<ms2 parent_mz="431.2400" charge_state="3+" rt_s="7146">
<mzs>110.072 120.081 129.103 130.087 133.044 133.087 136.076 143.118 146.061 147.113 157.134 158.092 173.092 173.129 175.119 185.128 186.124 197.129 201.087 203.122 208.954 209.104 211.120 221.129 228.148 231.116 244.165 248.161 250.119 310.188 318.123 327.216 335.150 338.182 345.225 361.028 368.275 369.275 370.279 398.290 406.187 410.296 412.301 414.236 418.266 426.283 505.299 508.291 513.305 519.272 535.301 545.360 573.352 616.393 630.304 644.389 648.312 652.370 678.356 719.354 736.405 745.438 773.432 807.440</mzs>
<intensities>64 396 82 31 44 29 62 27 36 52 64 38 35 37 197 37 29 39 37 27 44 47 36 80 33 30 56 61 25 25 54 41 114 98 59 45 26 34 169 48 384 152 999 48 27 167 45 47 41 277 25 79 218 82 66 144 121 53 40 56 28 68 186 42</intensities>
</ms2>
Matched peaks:
mz,ion
120.081,imm. F
133.044,imm. C(cam)
157.134,LA-CO internal
158.092,y1-NH3+
173.092,AE-CO internal
175.119,y1+
185.128,LA internal
201.087,AE internal
211.120,b2-NH3+
228.148,b2+
310.188,b3-NH3+
318.123,y2-NH3+
327.216,b3+
335.150,y2+
398.290,a4+
406.187,y3+
426.283,b4+
519.272,y4+
545.360,a5+
573.352,b5+
616.393,a6+
630.304,y5-H2O+
644.389,b6+
648.312,y5+
719.354,y6+
745.438,a7+
773.432,b7+
Proposed sequence: ARVVFAELAC[Carbamidomethyl]R
Certainty: probable
Modified residues: carbamidomethylation on C10
Calculated monoisotopic mass: 1290.6867 Da
Error: +8.9 ppm
Cleavages seen: 9 of 10
Source protein: ATP-binding cassette sub-family F member 1 (ABCF1, Q8NE71)
Species: Homo sapiens

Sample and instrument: Sampled organism(s): Homo sapiens. The enzyme used for digestion was trypsin. The method of fragmentation was HCD.